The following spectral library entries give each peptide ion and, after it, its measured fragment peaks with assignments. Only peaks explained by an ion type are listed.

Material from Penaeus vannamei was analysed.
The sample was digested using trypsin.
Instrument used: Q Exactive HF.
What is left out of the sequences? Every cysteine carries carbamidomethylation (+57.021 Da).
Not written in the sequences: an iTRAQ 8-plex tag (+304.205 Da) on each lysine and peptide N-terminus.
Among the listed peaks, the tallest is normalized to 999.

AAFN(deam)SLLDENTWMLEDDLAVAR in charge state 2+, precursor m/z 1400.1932
158.093 31 y1-NH3
159.091 47 W immonium
175.119 187 y1
229.128 30 y2-NH3
246.156 90 y2
345.224 45 y3
348.254 89 a1
376.247 999 b1
416.261 92 y4
419.290 126 a2
447.285 660 b2
529.345 551 y5
566.358 205 a3
594.353 392 b3
644.373 399 y6
709.380 892 b4
759.401 121 y7
796.412 120 b5
888.442 82 y8
909.500 73 b6
1001.529 93 y9
1022.581 62 b7
1132.570 102 y10
1137.613 103 b8
1266.655 36 b9
1318.647 74 y11
1391.203 27 parent-H2O^2
1391.693 73 parent-NH3^2
1419.701 45 y12
1533.733 68 y13
1644.775 28 y14-H2O
1662.783 158 y14
1890.892 33 y16
1891.884 42 y16+i
2091.014 168 y18
Posterior probability: 99%